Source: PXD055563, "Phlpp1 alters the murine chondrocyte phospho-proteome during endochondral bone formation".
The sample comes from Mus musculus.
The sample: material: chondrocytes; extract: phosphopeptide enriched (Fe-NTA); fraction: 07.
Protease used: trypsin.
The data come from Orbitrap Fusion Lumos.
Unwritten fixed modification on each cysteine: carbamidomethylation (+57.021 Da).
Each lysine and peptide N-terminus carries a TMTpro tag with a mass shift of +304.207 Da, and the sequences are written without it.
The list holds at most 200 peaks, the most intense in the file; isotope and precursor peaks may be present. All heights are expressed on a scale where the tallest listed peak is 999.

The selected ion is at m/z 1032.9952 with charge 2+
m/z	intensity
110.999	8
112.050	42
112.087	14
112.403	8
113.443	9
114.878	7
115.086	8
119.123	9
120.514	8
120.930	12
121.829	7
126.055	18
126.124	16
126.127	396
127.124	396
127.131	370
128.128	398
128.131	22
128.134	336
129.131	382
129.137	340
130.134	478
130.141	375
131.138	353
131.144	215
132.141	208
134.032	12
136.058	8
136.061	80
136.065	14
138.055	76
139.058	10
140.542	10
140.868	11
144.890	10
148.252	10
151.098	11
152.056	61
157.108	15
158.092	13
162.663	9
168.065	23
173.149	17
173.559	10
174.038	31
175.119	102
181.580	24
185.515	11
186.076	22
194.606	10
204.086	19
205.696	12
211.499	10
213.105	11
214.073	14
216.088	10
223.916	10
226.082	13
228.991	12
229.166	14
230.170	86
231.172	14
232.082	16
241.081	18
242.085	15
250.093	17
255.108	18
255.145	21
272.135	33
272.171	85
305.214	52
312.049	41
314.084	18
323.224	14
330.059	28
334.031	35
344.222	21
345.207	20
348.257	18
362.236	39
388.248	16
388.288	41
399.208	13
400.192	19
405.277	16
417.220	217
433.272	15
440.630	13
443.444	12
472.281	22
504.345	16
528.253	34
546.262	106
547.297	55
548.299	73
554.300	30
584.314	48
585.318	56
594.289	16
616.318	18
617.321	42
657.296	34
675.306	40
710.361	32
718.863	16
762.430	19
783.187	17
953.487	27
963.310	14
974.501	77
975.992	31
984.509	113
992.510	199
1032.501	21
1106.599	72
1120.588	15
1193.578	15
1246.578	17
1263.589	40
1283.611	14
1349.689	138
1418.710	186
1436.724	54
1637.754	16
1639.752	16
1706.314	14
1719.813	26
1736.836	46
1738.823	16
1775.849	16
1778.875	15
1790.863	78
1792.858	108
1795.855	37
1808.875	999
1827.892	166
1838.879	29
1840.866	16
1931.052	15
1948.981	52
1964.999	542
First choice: GADS(+79.97)GGEKEEGANR
Est. probability: 0.99
Mods: phosphorylation on S4; Calculated monoisotopic mass: 2063.9770 Da; Share of listed intensity explained: 52%; Cleavages seen: 7 of 13; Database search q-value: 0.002; Order not fixed by the main ion series: S4-K8, G11-N13
Peak assignments:
- reporter, 130.134
- reporter, 128.128
- reporter, 126.127
- reporter, 127.124
- reporter, 129.131
- reporter, 130.141
- reporter, 127.131
- reporter, 131.138
- reporter, 129.137
- reporter, 128.134
- y4, 417.220
- reporter, 131.144
- reporter, 132.141
- y5, 546.262
- y1, 175.119
- b3, 548.299
- whole tag, 305.214
- b4-H3PO4, 617.321
- y6, 675.306
- b1, 362.236
- y5-H2O, 528.253
- y6-H2O, 657.296
- y2-NH3, 272.135
- y11-H3PO4²⁺, 710.361
- reporter, 128.131
- y4-NH3, 400.192
- reporter, 126.124
- a2, 405.277
- y1-H2O, 157.108
- b2, 433.272
- imm(R-NH3), 112.087
- y4-H2O, 399.208
- y1-NH3, 158.092